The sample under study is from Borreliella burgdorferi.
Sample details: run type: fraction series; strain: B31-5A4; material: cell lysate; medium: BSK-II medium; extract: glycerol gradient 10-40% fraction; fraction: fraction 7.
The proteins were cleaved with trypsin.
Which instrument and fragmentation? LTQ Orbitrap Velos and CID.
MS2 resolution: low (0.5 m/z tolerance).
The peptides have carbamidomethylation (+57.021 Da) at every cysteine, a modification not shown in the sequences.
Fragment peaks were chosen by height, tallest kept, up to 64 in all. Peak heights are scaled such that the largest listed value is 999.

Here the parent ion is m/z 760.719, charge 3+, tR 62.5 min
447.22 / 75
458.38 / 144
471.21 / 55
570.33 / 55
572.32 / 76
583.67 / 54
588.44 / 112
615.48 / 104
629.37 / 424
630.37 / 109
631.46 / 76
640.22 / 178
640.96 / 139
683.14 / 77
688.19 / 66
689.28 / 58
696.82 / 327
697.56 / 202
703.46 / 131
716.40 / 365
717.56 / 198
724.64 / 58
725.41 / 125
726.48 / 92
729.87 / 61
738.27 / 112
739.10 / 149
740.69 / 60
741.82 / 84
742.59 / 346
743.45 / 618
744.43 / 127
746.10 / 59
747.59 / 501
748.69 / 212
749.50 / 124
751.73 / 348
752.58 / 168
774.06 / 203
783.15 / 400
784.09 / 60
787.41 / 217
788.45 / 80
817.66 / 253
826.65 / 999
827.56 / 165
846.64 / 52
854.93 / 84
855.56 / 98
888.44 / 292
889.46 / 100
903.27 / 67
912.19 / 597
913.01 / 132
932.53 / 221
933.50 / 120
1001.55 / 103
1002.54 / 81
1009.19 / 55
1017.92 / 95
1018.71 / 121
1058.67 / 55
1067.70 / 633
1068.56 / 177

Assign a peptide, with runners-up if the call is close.
#1 HSKDVQDVQEILTASGNPDVK, 0.99

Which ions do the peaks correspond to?
458.38 = y4; 572.32 = y5; 629.37 = y6; 630.37 = y6 13C; 696.82 = b12²⁺; 716.40 = y7; 717.56 = y7 13C; 747.59 = b13²⁺; 774.06 = b14-H2O²⁺; 783.15 = b14²⁺; 787.41 = y8; 788.45 = y8 13C; 826.65 = b15²⁺; 854.93 = b16²⁺; 888.44 = y9; 889.46 = y9 13C; 912.19 = b17²⁺; 1001.55 = y10; 1002.54 = y10 13C; 1009.19 = b19-H2O²⁺; 1058.67 = b20-H2O²⁺; 1067.70 = b20²⁺

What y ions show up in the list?
y4, y5, y6, y7, y8, y9 and y10.

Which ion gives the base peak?
m/z 826.65 is due to b15²⁺, that is, the first 15 residues (HSKDVQDVQEILTAS), charge 2+.